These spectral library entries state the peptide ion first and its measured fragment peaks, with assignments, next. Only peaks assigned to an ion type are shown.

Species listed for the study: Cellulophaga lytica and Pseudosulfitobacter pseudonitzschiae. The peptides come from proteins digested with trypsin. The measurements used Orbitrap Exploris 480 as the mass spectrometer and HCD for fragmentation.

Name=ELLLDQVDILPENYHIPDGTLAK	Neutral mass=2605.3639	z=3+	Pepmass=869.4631
mz:129.102 i:0.22 label:y1-H2O
mz:136.076 i:0.10 label:Imm-Y
mz:147.113 i:0.10 label:y1
mz:199.181 i:0.13 label:internal LL-CO
mz:200.140 i:0.09 label:y2-H2O
mz:201.124 i:0.08 label:y2-NH3
mz:215.140 i:0.46 label:a2
mz:218.151 i:0.08 label:y2
mz:225.124 i:0.07 label:b2-H2O
mz:227.176 i:0.08 label:internal LL
mz:229.117 i:0.13 label:internal LD
mz:243.134 i:0.84 label:b2
mz:244.094 i:0.18 label:internal DQ
mz:328.187 i:0.10 label:internal VDI
mz:338.208 i:0.23 label:b3-H2O
mz:341.146 i:0.06 label:internal PEN
mz:342.203 i:0.18 label:internal LLD
mz:343.162 i:0.12 label:internal DQV
mz:356.218 i:0.51 label:b3
mz:357.177 i:0.16 label:internal LDQ
mz:451.290 i:0.06 label:b4-H2O
mz:456.245 i:0.12 label:internal LDQV
mz:458.189 i:0.22 label:internal DQVD
mz:469.305 i:0.05 label:b4
mz:470.263 i:0.08 label:internal LLDQ
mz:489.302 i:0.20 label:y5
mz:566.319 i:0.08 label:b5-H2O
mz:641.269 i:0.09 label:internal PENYH
mz:684.361 i:0.17 label:y7-NH3
mz:701.383 i:0.78 label:y7
mz:712.383 i:0.05 label:b6
mz:719.357 i:0.07 label:y13-NH3²⁺
mz:727.868 i:1.00 label:y13²⁺
mz:754.351 i:0.22 label:internal PENYHI
mz:784.409 i:0.35 label:y14²⁺
mz:797.428 i:0.08 label:y8-NH3
mz:814.467 i:0.19 label:y8
mz:840.962 i:0.13 label:y15²⁺
mz:898.470 i:0.33 label:y16²⁺
mz:948.002 i:0.21 label:y17²⁺
mz:951.532 i:0.18 label:y9
mz:1003.510 i:0.13 label:y18-NH3²⁺
mz:1012.029 i:0.10 label:y18²⁺
mz:1069.553 i:0.19 label:y19²⁺
mz:1114.589 i:0.06 label:y10
mz:1126.095 i:0.22 label:y20²⁺
mz:1182.636 i:0.07 label:y21²⁺
mz:1228.625 i:0.07 label:y11
mz:1437.722 i:0.09 label:y13-NH3
mz:1454.733 i:0.70 label:y13
mz:1567.825 i:0.10 label:y14
END
Chance of being right: 0.99

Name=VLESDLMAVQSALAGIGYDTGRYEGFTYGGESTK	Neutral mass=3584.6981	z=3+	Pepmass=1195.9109
mz:185.165 i:0.39 label:a2
mz:213.160 i:0.35 label:b2
mz:316.150 i:0.07 label:internal SDL
mz:332.109 i:0.10 label:internal ESD
mz:335.193 i:0.13 label:y3
mz:342.203 i:0.12 label:b3
mz:445.193 i:0.15 label:internal LESD
mz:526.251 i:0.12 label:b5-H2O
mz:544.261 i:0.27 label:b5
mz:578.279 i:0.16 label:y6
mz:639.337 i:0.08 label:b6-H2O
mz:657.349 i:0.22 label:b6
mz:741.335 i:0.07 label:y7
mz:788.387 i:0.13 label:b7
mz:826.883 i:0.06 label:y15²⁺
mz:842.401 i:0.12 label:y8
mz:859.424 i:0.22 label:b8
mz:958.496 i:0.10 label:b9
mz:994.439 i:0.22 label:y18²⁺
mz:994.939 i:0.35 label:y18²⁺+i
mz:1046.484 i:0.10 label:y10
mz:1079.503 i:0.28 label:y20²⁺
mz:1115.019 i:0.22 label:y21²⁺
mz:1171.554 i:0.14 label:y22²⁺
mz:1172.056 i:0.29 label:y22²⁺+i
mz:1207.070 i:0.14 label:y23²⁺
mz:1207.574 i:0.31 label:y23²⁺+i
mz:1250.589 i:0.29 label:y24²⁺
mz:1251.091 i:0.73 label:y24²⁺+i
mz:1306.112 i:0.23 label:y25-NH3²⁺
mz:1314.622 i:0.35 label:y25²⁺
mz:1315.121 i:1.00 label:y25²⁺+i
mz:1364.159 i:0.30 label:y26²⁺
mz:1364.655 i:0.90 label:y26²⁺+i
mz:1391.173 i:0.08 label:y27-NH3²⁺
mz:1399.680 i:0.31 label:y27²⁺
mz:1465.200 i:0.19 label:y28²⁺
mz:1652.777 i:0.07 label:y15
END
Chance of being right: 0.99